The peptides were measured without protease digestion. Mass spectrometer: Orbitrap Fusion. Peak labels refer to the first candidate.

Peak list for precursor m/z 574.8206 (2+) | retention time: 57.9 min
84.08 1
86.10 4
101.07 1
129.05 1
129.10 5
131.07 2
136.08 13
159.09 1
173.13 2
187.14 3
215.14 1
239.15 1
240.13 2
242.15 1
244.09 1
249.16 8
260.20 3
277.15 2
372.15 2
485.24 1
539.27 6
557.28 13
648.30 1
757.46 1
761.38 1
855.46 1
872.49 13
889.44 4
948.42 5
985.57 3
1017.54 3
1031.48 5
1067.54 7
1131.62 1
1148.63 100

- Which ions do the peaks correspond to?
  84.08: Imm-K-NH3, 86.10: Imm-L/I, 101.07: Imm-Q, 136.08: Imm-Y, 249.16: a2, 260.20: y2, 277.15: b2, 372.15: internal DQQ, 485.24: internal LDQQ, 648.30: b5, 757.46: y6, 761.38: b6, 855.46: y7-NH3, 872.49: y7, 889.44: b7, 985.57: y8, 1017.54: b8, 1148.63: precursor

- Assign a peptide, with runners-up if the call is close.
  YLDQQLQKL - 99%

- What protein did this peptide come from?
  Kinesin-like protein KIF13B (KIF13B, Q9NQT8), residues 1105 to 1113.

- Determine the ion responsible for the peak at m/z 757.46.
  Ion y6 is the peak at m/z 757.46: the last 6 residues (QQLQKL), charge 1+.